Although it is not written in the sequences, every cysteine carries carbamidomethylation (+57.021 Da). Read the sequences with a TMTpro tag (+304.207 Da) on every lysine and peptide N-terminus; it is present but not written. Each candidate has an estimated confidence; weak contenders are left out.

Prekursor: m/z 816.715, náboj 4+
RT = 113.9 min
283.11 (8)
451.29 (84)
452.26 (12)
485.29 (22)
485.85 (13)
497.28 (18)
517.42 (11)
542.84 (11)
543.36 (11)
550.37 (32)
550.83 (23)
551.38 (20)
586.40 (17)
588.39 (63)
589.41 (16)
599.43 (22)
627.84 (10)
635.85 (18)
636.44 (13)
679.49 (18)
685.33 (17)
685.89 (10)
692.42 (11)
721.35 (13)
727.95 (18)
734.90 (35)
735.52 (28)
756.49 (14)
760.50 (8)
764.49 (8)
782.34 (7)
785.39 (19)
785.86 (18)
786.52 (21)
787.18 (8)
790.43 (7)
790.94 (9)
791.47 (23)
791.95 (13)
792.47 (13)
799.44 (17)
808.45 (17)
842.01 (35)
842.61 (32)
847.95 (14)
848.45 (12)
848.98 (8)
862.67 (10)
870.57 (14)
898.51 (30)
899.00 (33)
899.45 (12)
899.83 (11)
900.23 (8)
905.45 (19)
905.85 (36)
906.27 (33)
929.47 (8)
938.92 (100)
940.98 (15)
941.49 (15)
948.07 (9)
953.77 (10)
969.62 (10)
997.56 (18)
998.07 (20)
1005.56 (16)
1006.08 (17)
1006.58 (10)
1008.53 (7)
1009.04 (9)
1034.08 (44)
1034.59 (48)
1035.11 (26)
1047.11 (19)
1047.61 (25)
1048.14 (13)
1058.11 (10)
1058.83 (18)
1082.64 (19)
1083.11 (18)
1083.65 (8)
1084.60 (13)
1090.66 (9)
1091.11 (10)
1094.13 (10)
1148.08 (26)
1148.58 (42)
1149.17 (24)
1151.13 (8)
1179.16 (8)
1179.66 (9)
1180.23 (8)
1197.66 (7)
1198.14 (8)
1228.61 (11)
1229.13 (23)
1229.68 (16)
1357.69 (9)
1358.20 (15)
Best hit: VIAPANVDLGDVLIDALVANGVEEVK with a sodium ion in place of a proton (+21.982 Da) (unlocalised)
Confidence: high, 90%
Protein match: DNA-directed RNA polymerase subunit beta' (rpoC, A0A291QEE4) | Location: 930-955 | Protein's organism: Streptomyces formicae | Precursor neutral mass: 3262.831 Da
Ion assignments:
- y1, 451.29
- y1 iso1, 452.26
- b2, 517.42
- y2, 550.37
- b3, 588.39
- b3 iso1, 589.41
- y3, 679.49
- b12(2+), 734.90
- b5, 756.49
- b13-H2O(2+), 782.34
- b13(2+), 791.47
- y13(2+), 842.01
- b14(2+), 847.95
- b6, 870.57
- y14(2+), 899.00
- b15(2+), 905.85
- y5, 929.47
- b16(2+), 940.98
- y15(2+), 948.07
- b7, 969.62
- b17(2+), 997.56
- y16(2+), 1005.56
- y17(2+), 1034.08
- b18(2+), 1047.11
- b19(2+) or y7-H2O, 1082.64
- b8, 1084.60
- y18(2+), 1090.66
- y19(2+), 1148.58
- b9-H2O, 1179.66
- y20(2+), 1198.14
- b24(2+), 1357.69

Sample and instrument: The analysed material came from Streptomyces formicae. Sample conditions: material: whole-cell biomass; medium: SFM agar; time: 5 days growth. Enzyme: trypsin. Mass spectrometer: Orbitrap Eclipse. Fragmentation method: CID. The fragment scans are low resolution (about ±0.5 m/z).